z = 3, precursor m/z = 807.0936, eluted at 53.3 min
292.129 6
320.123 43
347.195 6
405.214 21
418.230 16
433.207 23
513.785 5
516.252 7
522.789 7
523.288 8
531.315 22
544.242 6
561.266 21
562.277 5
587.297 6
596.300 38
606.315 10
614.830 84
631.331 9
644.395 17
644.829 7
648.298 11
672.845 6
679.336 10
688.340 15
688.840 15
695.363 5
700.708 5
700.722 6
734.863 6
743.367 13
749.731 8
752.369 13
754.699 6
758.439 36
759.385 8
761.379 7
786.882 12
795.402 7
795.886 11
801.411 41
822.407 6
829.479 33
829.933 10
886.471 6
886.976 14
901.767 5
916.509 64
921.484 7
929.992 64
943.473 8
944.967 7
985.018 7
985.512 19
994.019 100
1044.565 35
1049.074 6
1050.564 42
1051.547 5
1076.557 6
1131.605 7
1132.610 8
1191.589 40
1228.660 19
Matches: no confident match
Neutral mass: 2418.259 Da

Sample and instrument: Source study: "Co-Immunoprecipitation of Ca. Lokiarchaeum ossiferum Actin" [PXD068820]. Species of origin: Candidatus Lokiarchaeum ossiferum. Recorded for this sample: material: formaldehyde-crosslinked cell lysate; treatment: anti-Lokiactin antibody pull-down; extract: immunoprecipitation, on-bead digest. Digestion of the proteins employed trypsin. The peptides were measured on timsTOF HT.